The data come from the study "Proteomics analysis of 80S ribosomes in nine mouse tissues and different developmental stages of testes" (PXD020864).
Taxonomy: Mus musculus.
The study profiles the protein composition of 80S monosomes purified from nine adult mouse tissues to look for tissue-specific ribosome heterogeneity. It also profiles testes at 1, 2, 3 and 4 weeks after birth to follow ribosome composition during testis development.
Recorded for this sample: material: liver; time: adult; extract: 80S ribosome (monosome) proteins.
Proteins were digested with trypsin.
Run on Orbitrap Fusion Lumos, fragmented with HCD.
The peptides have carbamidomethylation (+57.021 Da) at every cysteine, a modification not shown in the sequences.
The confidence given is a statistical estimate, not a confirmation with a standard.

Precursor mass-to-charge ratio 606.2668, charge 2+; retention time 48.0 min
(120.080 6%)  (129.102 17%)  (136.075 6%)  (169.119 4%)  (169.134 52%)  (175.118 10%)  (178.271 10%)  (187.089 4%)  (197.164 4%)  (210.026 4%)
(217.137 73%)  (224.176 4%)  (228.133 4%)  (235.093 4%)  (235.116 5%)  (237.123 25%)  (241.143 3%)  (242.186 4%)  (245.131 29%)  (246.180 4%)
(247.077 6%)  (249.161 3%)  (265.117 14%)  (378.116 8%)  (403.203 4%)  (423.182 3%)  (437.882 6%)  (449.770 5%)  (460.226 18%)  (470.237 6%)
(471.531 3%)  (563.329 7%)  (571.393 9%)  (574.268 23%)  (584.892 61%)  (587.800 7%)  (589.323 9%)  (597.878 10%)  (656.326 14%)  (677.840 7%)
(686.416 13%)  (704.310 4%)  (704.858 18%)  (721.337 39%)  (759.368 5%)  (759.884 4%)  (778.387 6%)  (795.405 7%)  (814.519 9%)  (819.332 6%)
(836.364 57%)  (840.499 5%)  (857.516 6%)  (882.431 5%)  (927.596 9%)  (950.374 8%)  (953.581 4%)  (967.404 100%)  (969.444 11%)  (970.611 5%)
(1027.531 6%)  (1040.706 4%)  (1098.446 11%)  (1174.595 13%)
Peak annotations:
y1 +R: 175.118
y3 +NN: 403.203
y4 +G: 460.226
y5 +N: 574.268
y6 +F: 721.337
y7 +D: 836.364
y8 +M: 967.404
y9 +M: 1098.446
b2 +LM: 245.131
y6-17: 704.310
y7-17: 819.332
y8-17: 950.374
a2: 217.137
internal MD: 247.077
internal MMD: 378.116
imm F: 120.080
Putative peptide: LMMDFNGNNR (confidence 0.99)
Precursor mass error: -2.7 ppm
Matched intensity: 47%
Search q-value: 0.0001
Protein's organism: Mus musculus
Measured neutral mass: 1210.519 Da